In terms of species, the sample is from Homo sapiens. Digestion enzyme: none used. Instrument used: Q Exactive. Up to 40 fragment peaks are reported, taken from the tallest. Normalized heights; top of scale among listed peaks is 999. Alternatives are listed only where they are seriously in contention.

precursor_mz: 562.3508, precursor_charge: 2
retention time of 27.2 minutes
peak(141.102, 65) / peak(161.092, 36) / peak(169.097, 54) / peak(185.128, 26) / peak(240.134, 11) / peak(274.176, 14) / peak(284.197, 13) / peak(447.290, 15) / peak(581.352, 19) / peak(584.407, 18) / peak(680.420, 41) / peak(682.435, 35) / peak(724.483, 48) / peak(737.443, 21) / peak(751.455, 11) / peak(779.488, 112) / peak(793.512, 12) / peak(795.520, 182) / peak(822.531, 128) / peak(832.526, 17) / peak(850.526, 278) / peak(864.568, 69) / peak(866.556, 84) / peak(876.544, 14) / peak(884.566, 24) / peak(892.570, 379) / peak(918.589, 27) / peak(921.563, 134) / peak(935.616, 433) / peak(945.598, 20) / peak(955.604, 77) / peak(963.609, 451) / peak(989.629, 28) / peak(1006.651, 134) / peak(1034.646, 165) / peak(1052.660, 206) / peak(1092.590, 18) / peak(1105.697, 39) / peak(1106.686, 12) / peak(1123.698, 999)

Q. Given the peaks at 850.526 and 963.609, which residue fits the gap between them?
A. Here the gap is 113.083, a match for leucine or isoleucine (L/I) with its residue mass of 113.084.

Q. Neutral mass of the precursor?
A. A neutral mass of 1122.687 Da follows from (m/z − 1.00728) × 2.

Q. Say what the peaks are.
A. 161.092 [y2 +AA], 274.176 [y3 +I], 884.566 [y9], 955.604 [y10 +A], 1052.660 [y11 +P], 169.097 [b2 +AP], 240.134 [b3 +A], 581.352 [b6 +GRK], 680.420 [b7 +V], 737.443 [b8 +G], 850.526 [b9 +L], 963.609 [b10 +I], 1034.646 [b11 +A], 945.598 [b10-H2O], 141.102 [a2], 822.531 [a9], 935.616 [a10], 1006.651 [a11], 1123.698 [p], 284.197 [internal GLI]

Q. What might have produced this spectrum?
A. APAGRKVGLIAA
Est. probability: 0.99